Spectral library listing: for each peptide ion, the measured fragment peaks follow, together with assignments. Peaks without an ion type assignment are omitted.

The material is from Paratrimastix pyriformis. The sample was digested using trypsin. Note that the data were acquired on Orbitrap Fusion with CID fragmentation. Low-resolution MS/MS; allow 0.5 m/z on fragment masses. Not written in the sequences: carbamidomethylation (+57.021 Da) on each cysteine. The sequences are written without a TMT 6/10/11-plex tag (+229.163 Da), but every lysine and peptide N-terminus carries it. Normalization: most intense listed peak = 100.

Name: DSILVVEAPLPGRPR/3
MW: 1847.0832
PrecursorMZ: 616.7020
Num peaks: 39
272.17 4 y2
291.88 20 y5²⁺
345.30 2 b1
379.39 10 b5²⁺
396.92 20 y7²⁺
432.48 100 y8²⁺
493.52 8 b7²⁺
545.33 8 b3
565.35 13 y5-NH3
566.45 2 y5-NH3+i
577.32 5 b9²⁺
582.39 28 y5
583.42 8 y5+i
595.79 3 y11²⁺
658.38 26 b4
659.45 8 b4+i
695.29 4 y6
696.35 2 y6+i
709.01 2 y13²⁺
752.56 5 y14²⁺
757.42 37 b5
758.44 15 b5+i
775.41 13 y7-NH3
776.61 6 y7-NH3+i
789.35 13 b13²⁺
792.45 29 y7
793.45 15 y7+i
837.62 3 b14²⁺
846.52 22 y8-NH3
847.68 14 y8-NH3+i
856.50 11 b6
857.53 6 b6+i
863.43 5 y8
985.62 29 b7
986.77 17 b7+i
992.49 3 y9
993.51 2 y9+i
1056.60 10 b8
1057.64 6 b8+i
P(correct): 99%

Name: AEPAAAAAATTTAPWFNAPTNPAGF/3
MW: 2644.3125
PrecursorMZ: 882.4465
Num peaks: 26
391.17 13 y4
392.19 3 y4+i
406.32 9 b7²⁺
441.92 11 b8²⁺
477.41 11 b9²⁺
527.92 15 b10²⁺
619.96 20 b12-H2O²⁺
655.50 100 b13-H2O²⁺
664.45 12 b13²⁺
669.32 3 b5
703.31 17 y7
704.35 7 y7+i
740.35 3 b6
774.33 7 y8
775.37 2 y8+i
811.51 5 b7
812.48 2 b7+i
864.41 2 b8-H2O
953.53 4 b9
1054.49 4 b10
1318.71 26 y12
1319.76 25 y12+i
1327.76 8 b13
1328.74 7 b13+i
1389.77 7 y13
1390.74 3 y13+i
P(correct): 99%

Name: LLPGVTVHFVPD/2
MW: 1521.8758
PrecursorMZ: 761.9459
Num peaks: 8
456.29 1 b2
523.78 15 b8²⁺
597.29 41 b9²⁺ or y5-NH3
614.22 1 y5
646.85 100 b10²⁺
909.58 5 b7
1046.68 2 b8
1292.85 2 b10
P(correct): 99%